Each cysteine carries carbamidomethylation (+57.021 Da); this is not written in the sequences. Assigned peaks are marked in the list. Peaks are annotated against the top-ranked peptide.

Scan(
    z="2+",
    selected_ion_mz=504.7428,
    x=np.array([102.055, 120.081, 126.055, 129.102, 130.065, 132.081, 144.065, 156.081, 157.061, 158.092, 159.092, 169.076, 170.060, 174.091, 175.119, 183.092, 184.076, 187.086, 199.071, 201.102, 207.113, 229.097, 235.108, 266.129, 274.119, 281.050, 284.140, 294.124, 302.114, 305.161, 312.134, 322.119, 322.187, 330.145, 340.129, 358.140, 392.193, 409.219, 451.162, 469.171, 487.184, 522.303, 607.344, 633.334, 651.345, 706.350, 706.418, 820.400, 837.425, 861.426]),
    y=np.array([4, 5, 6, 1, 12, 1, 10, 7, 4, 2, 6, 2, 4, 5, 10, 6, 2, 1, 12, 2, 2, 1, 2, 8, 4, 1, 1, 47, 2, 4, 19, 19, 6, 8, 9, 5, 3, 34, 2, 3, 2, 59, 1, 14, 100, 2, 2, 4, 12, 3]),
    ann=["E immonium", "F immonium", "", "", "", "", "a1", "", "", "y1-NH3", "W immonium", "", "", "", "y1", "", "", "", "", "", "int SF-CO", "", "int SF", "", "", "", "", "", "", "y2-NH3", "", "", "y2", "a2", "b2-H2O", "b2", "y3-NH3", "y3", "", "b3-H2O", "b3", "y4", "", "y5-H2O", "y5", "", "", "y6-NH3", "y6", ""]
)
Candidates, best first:
#1 [Acetyl]-EWELSFR (85%)
Precursor mass error: -0.2 ppm; Cleavages seen: 6 of 6; Precursor neutral mass: 1007.471 Da

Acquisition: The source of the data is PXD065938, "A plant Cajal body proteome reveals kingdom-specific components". Sample: Nicotiana benthamiana. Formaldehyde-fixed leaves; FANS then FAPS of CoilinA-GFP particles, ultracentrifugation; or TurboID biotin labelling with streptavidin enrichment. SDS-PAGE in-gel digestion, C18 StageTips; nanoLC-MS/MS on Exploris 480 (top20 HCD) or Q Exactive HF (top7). Recorded for this sample: material: leaf nuclear fractions and isolated Cajal bodies; extract: fluorescence-activated sorted nuclei and particles, crosslink reversed; method: label-free, Orbitrap Exploris 480, top20 HCD; pooled peak list. Digestion: trypsin. Peaks come from MaxQuant's processed lists, in which most multiply charged fragments are given as 1+.